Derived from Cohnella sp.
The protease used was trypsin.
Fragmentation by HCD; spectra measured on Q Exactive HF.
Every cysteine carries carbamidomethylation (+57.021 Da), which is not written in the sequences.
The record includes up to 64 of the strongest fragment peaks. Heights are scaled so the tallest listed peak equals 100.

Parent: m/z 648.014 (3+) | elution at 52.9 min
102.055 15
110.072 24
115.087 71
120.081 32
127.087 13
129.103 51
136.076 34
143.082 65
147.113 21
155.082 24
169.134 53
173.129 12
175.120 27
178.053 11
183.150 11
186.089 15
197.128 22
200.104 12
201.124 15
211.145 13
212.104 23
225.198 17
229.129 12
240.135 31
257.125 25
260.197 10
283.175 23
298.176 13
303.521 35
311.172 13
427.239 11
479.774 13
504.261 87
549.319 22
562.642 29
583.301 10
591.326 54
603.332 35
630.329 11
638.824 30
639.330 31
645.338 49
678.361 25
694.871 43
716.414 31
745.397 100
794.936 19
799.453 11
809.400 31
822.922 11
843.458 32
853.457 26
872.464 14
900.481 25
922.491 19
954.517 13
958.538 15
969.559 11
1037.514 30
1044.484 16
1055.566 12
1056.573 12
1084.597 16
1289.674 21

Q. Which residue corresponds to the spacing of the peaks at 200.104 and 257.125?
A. The gap comes to 57.021. The residue that fits is glycine (G), residue mass 57.021.

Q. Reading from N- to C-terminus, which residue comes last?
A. R (arginine).

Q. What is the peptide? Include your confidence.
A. AAGGPVTVSFTTHLVPMTR
P(correct): 0.99

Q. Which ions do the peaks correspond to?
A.
110.072  imm H
115.087  a2
120.081  imm F
127.087  int GP-CO
143.082  b2
155.082  int GP
169.134  int PV-CO
173.129  int VT-CO
175.120  y1
186.089  int AGG
197.128  int PV
200.104  b3
201.124  int VT
212.104  int GGP
229.129  a4
257.125  b4
298.176  int PVT
311.172  int GGPV
427.239  y7++
504.261  y4
603.332  y5
645.338  y11++
694.871  y12++
716.414  y6
745.397  y13++
794.936  y14++
843.458  y15++
900.481  y17++
954.517  y8
1055.566  y9
1056.573  y9 13C
1289.674  y11

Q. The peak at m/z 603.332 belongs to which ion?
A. mz=603.332; ion=y5; description=the last 5 residues (VPMTR), charge 1+

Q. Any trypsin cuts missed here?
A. No missed sites.